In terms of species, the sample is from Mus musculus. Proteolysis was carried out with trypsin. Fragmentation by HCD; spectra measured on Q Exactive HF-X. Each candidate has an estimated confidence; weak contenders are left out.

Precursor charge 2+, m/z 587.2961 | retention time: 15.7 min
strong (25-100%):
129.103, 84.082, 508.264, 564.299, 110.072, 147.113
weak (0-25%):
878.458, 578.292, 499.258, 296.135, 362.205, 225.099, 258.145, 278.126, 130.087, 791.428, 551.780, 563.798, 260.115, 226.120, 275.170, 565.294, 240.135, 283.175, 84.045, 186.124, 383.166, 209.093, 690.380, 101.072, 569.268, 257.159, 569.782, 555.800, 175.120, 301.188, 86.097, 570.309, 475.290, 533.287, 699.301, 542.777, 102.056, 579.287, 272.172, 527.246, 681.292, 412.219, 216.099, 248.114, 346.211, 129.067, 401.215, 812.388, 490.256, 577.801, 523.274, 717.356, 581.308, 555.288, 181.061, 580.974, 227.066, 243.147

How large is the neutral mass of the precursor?
Computed: 1172.578 Da. Method: (m/z − 1.00728) × 2.

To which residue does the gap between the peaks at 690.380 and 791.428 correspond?
Measured gap 101.048 versus residue mass 101.048: a match to threonine (T).

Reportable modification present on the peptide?
No, none to report.

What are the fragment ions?
147.113: y1+
275.170: y2+
362.205: y3+
475.290: y4+
690.380: y6+
791.428: y7+
878.458: y8+
508.264: y9++
551.780: y10++
296.135: b3+
383.166: b4+
699.301: b7+
812.388: b8+
129.103: y1-H2O+
130.087: y1-NH3+
257.159: y2-H2O+
258.145: y2-NH3+
499.258: y9-H2O++
542.777: y10-H2O++
278.126: b3-H2O+
681.292: b7-H2O+
578.292: parent-H2O++
216.099: int. SQ
225.099: int. SH
84.045: Imm-Q-NH3
84.082: Imm-K-NH3
86.097: Imm-L/I
101.072: Imm-Q
110.072: Imm-H

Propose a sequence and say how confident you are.
1. ASHSTSQLSQK [very strong, 99%]

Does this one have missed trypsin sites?
No missed cleavages.

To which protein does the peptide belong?
WD repeat-containing protein 37 (Wdr37, Q8CBE3), residues 111 to 121.